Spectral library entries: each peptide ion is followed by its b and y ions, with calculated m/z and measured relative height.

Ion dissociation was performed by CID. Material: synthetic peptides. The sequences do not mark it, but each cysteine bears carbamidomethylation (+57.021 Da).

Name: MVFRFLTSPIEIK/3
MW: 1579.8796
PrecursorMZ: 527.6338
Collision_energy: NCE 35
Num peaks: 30
231.116 8 b(2)+
260.197 4 y(2)+
267.646 1 b(4)++
300.192 7 y(5)++
341.181 1 b(5)++
343.708 6 y(6)++
378.185 1 b(3)+
389.239 2 y(3)+
394.232 3 y(7)++
397.723 9 b(6)++
448.247 7 b(7)++
491.763 8 b(8)++
502.324 10 y(4)+
534.286 1 b(4)+
540.289 1 b(9)++
596.831 1 b(10)++
599.376 15 y(5)+
602.358 3 y(10)++
661.352 4 b(11)++
675.893 100 y(11)++
681.354 1 b(5)+
686.408 10 y(6)+
725.427 29 y(12)++
787.456 14 y(7)+
794.438 4 b(6)+
895.486 3 b(7)+
900.540 1 y(8)+
982.518 2 b(8)+
1047.609 1 y(9)+
1192.655 1 b(10)+

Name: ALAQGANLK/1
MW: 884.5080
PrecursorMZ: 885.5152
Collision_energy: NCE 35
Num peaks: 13
256.166 1 b(3)+
260.197 1 y(2)+
374.240 34 y(3)+
384.224 12 b(4)+
441.246 7 b(5)+
445.277 16 y(4)+
502.298 65 y(5)+
512.283 14 b(6)+
626.326 27 b(7)+
630.357 37 y(6)+
701.394 100 y(7)+
739.410 88 b(8)+
814.478 7 y(8)+

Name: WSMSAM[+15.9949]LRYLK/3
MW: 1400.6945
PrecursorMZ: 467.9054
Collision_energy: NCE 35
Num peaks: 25
147.113 2 y(1)+
212.134 2 y(3)++
260.197 2 y(2)+
274.119 15 b(2)+
290.184 1 y(4)++
346.726 2 y(5)++
405.159 1 b(3)+
420.244 4 y(6)++
423.260 5 y(3)+
455.763 9 y(7)++
490.228 30 b(8)++
492.191 1 b(4)+
499.279 45 y(8)++
564.799 98 y(9)++
571.760 8 b(9)++
579.361 2 y(4)+
608.315 100 y(10)++
692.445 1 y(5)+
710.264 1 b(6)+
823.348 1 b(7)+
839.481 1 y(6)+
910.518 1 y(7)+
997.550 1 y(8)+
1128.590 1 y(9)+
1142.512 1 b(9)+

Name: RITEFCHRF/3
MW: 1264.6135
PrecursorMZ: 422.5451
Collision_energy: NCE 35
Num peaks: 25
166.086 13 y(1)+
186.124 1 b(3)++
230.127 10 y(3)++
250.645 1 b(4)++
270.192 8 b(2)+
310.142 25 y(4)++
322.187 20 y(2)+
324.179 4 b(5)++
371.240 13 b(3)+
383.676 68 y(5)++
404.195 12 b(6)++
448.198 1 y(6)++
459.246 80 y(3)+
498.721 5 y(7)++
500.283 100 b(4)+
550.775 11 b(8)++
555.263 2 y(8)++
619.277 51 y(4)+
647.351 32 b(5)+
766.345 6 y(5)+
807.382 5 b(6)+
895.388 1 y(6)+
944.441 1 b(7)+
996.436 1 y(7)+
1109.520 1 y(8)+

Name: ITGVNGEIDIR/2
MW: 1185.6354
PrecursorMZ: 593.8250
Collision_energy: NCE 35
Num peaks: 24
175.119 7 y(1)+
215.139 13 b(2)+
272.160 5 b(3)+
288.203 72 y(2)+
323.182 6 y(5)++
371.229 17 b(4)+
403.230 18 y(3)+
408.714 4 y(7)++
458.248 2 y(8)++
485.272 14 b(5)+
486.759 12 y(9)++
516.314 21 y(4)+
537.283 36 y(10)++
542.293 5 b(6)+
645.357 9 y(5)+
671.336 7 b(7)+
702.378 42 y(6)+
784.420 6 b(8)+
816.421 100 y(7)+
899.447 65 b(9)+
915.489 6 y(8)+
972.511 73 y(9)+
1012.531 7 b(10)+
1073.559 6 y(10)+

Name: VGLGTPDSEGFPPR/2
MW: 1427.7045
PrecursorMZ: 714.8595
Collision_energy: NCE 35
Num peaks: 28
270.181 2 b(3)+
272.172 4 y(2)+
327.203 1 b(4)+
369.224 37 y(3)+
395.198 1 y(7)++
428.250 9 b(5)+
501.238 8 y(9)++
516.293 4 y(4)+
525.303 1 b(6)+
551.762 2 y(10)++
573.314 9 y(5)+
580.273 5 y(11)++
636.815 13 y(12)++
640.330 8 b(7)+
665.325 12 y(13)++
702.357 11 y(6)+
727.362 2 b(8)+
789.389 8 y(7)+
856.405 4 b(9)+
904.416 5 y(8)+
913.426 3 b(10)+
1001.469 100 y(9)+
1060.495 18 b(11)+
1102.516 8 y(10)+
1157.547 1 b(12)+
1159.538 12 y(11)+
1254.600 1 b(13)+
1272.622 1 y(12)+

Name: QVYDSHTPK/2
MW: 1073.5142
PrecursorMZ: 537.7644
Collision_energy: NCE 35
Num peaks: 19
228.134 45 b(2)+
244.166 35 y(2)+
285.156 2 y(5)++
342.669 4 y(6)++
345.213 12 y(3)+
391.198 8 b(3)+
416.185 3 b(7)++
424.201 29 y(7)++
464.712 20 b(8)++
482.272 14 y(4)+
506.225 62 b(4)+
569.304 35 y(5)+
593.257 5 b(5)+
684.331 26 y(6)+
730.315 9 b(6)+
831.363 19 b(7)+
847.394 100 y(7)+
928.416 5 b(8)+
946.463 4 y(8)+